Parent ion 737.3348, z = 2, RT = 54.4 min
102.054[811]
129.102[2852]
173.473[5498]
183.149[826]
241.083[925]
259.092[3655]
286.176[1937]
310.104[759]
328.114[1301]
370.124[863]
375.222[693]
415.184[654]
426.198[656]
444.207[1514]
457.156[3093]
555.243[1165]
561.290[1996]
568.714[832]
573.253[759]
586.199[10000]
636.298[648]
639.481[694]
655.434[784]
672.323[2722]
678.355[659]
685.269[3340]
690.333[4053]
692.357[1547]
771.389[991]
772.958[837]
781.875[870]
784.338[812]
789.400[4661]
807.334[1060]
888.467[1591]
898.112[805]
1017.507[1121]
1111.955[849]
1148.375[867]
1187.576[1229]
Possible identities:
1. [-17.0265]-QSEEEVVEGEKEV (99%)
Mods: cyclisation to pyroglutamate on the N-terminus
Elemental formula: C61H96N14O28
Calculated monoisotopic mass: 1472.6518 Da
Error: +2.2 ppm
Organism: Homo sapiens
Residues whose order the peaks leave open: Q1-E3, G9-E10, K11-V13
Fragment ions: 586.199 is b5, 789.400 is y7, 690.333 is y6, 259.092 is internal EE, 685.269 is b6, 457.156 is b4, 672.323 is y6-H2O, 561.290 is y5, 888.467 is y8, 444.207 is internal EGEK, 328.114 is b3, 1017.507 is y9, 771.389 is y7-H2O, 241.083 is internal EE-H2O, 784.338 is b7, 102.054 is immonium E, 310.104 is b3-H2O, 375.222 is y3, 415.184 is internal VEGE

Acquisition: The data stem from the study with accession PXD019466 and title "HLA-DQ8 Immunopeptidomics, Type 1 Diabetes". The sample originates from Homo sapiens. Keep in mind that nobody digested this sample with a protease before measuring it. Spectra from Orbitrap Fusion.